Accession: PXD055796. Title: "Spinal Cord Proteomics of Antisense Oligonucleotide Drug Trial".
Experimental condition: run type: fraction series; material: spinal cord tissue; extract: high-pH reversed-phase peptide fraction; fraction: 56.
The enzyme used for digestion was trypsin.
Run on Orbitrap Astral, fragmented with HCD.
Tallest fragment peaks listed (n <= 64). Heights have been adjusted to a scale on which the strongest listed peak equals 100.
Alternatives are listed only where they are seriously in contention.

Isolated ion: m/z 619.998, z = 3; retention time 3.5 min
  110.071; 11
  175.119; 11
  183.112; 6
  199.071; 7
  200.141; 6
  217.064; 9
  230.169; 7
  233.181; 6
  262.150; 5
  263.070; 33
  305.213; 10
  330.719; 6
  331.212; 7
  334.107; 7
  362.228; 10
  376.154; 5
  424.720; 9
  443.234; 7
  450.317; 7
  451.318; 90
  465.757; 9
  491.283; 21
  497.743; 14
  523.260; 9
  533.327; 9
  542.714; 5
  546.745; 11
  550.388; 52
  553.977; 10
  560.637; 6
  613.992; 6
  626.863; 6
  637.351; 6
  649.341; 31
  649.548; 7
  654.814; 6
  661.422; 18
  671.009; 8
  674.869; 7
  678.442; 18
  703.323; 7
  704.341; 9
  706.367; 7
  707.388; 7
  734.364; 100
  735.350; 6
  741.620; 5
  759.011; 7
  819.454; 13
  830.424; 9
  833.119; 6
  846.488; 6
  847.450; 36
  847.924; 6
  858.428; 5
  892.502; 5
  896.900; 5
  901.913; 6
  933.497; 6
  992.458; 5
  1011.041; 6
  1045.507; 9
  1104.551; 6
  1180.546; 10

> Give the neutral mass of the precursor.
By the relation M = (m/z − 1.00728) × 3, M is 1856.972 Da.

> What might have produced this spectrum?
1. [TMTpro]-GEENLM[Oxidation]DAQVK[TMTpro] | 99%

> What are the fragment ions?
ion	m/z
y1	451.32
y2	550.39
y3	678.44
b2	491.28
b4	734.36
b5	847.45
b8	1180.55
y3-17	661.42
y3-17(2+)	331.21
y5-18	846.49
b5-17	830.42
b7-64	1045.51
a4	706.37
a5	819.45
prec-18(3+)	613.99
internal M[Oxidation]D	263.07
internal M[Oxidation]DA	334.11
internal LM[Oxidation]D	376.15
intact tag	305.21

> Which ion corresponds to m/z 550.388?
m/z 550.388 corresponds to y2, i.e. the last 2 residues (VK), charge 1+.

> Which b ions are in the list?
b2, b4, b5 and b8.